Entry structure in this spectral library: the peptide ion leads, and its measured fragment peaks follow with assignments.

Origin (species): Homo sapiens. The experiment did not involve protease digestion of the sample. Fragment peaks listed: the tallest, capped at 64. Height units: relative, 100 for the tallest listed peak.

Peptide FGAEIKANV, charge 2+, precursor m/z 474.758
-----
Mz 120.0762 Int 100
Mz 123.1170 Int 2
Mz 127.0496 Int 2
Mz 127.8790 Int 3
Mz 129.0656 Int 2
Mz 129.1026 Int 39
Mz 130.0863 Int 3
Mz 132.0810 Int 4
Mz 136.0758 Int 22
Mz 143.0951 Int 4
Mz 157.0971 Int 3
Mz 157.1334 Int 4
Mz 159.0920 Int 2
Mz 173.1286 Int 20
Mz 177.1022 Int 16 (a2)
Mz 187.1085 Int 3
Mz 197.1300 Int 3
Mz 201.0870 Int 10
Mz 201.1239 Int 8
Mz 205.0977 Int 47 (b2)
Mz 213.0868 Int 4
Mz 215.1027 Int 7 (y2-NH3)
Mz 226.1199 Int 3
Mz 227.2528 Int 3
Mz 227.4117 Int 3
Mz 228.1344 Int 4
Mz 239.6099 Int 3
Mz 240.1348 Int 3
Mz 242.1853 Int 10
Mz 258.1082 Int 10 (int. GAE)
Mz 276.1345 Int 8 (b3)
Mz 287.8478 Int 3
Mz 292.1291 Int 4
Mz 293.4586 Int 3
Mz 302.1974 Int 18
Mz 314.1739 Int 4 (int. AEI)
Mz 317.8817 Int 8
Mz 361.1934 Int 7
Mz 371.1909 Int 8 (int. GAEI)
Mz 379.0406 Int 3
Mz 379.8204 Int 4
Mz 404.2437 Int 4
Mz 414.2356 Int 4 (y4-NH3)
Mz 425.7741 Int 8
Mz 431.2613 Int 19 (y4)
Mz 457.2494 Int 5
Mz 485.2857 Int 6
Mz 511.4290 Int 4
Mz 513.2975 Int 5
Mz 544.3506 Int 17 (y5)
Mz 570.3246 Int 15
Mz 590.3197 Int 4
Mz 673.3944 Int 11 (y6)
Mz 684.3717 Int 9
Mz 685.3629 Int 6
Mz 717.3962 Int 4 (b7)
Mz 735.9857 Int 5
Mz 736.5166 Int 4
Mz 744.4258 Int 21 (y7)
Mz 748.4055 Int 29
Mz 784.4280 Int 7 (y8-NH3)
Mz 801.4497 Int 37 (y8)
Mz 832.4236 Int 9
Mz 948.5093 Int 32
-----
Estimated confidence: 99%

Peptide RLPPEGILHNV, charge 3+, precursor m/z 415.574
-----
Mz 120.0794 Int 7
Mz 123.1171 Int 22
Mz 129.0525 Int 9
Mz 129.1017 Int 7
Mz 133.0858 Int 5
Mz 143.1185 Int 9
Mz 145.0499 Int 9
Mz 162.0758 Int 4
Mz 170.1288 Int 6
Mz 184.1258 Int 12 (b3^2)
Mz 201.1337 Int 9
Mz 202.1077 Int 52
Mz 215.1158 Int 4
Mz 216.1233 Int 33
Mz 223.1549 Int 4
Mz 225.0968 Int 3
Mz 227.1022 Int 3
Mz 242.1971 Int 6 (a2)
Mz 249.1650 Int 7
Mz 251.1498 Int 19
Mz 256.1535 Int 5
Mz 270.1926 Int 68 (b2)
Mz 271.1442 Int 4
Mz 288.2036 Int 5
Mz 309.2040 Int 6
Mz 326.9651 Int 4
Mz 344.9763 Int 90
Mz 346.1505 Int 18
Mz 349.1854 Int 3
Mz 367.2455 Int 14 (b3)
Mz 369.1887 Int 15 (y3)
Mz 399.2482 Int 10
Mz 402.2129 Int 13
Mz 403.2803 Int 24
Mz 421.2538 Int 5 (int. GILH)
Mz 433.0480 Int 5
Mz 445.2529 Int 6
Mz 482.2728 Int 16 (y4)
Mz 485.2861 Int 100
Mz 511.1352 Int 3
Mz 511.3932 Int 3
Mz 530.3323 Int 5
Mz 546.2539 Int 19
Mz 565.3436 Int 4 (a5)
Mz 567.3676 Int 15
Mz 573.7917 Int 3
Mz 593.3365 Int 8 (b5)
Mz 622.3676 Int 4 (a6)
Mz 629.3262 Int 16
Mz 635.3580 Int 4 (y6-NH3)
Mz 645.3591 Int 6
Mz 650.3645 Int 26 (b6)
Mz 652.3796 Int 17 (y6)
Mz 736.4832 Int 4
Mz 763.4159 Int 5 (y7-H2O)
Mz 792.4221 Int 12
Mz 929.4822 Int 11
Mz 1018.5347 Int 6
Mz 1124.5552 Int 6
Mz 1127.5486 Int 12
Mz 1149.0261 Int 4
Mz 1149.8535 Int 4
Mz 1150.0970 Int 5
Mz 1150.9381 Int 5
-----
Estimated confidence: 99%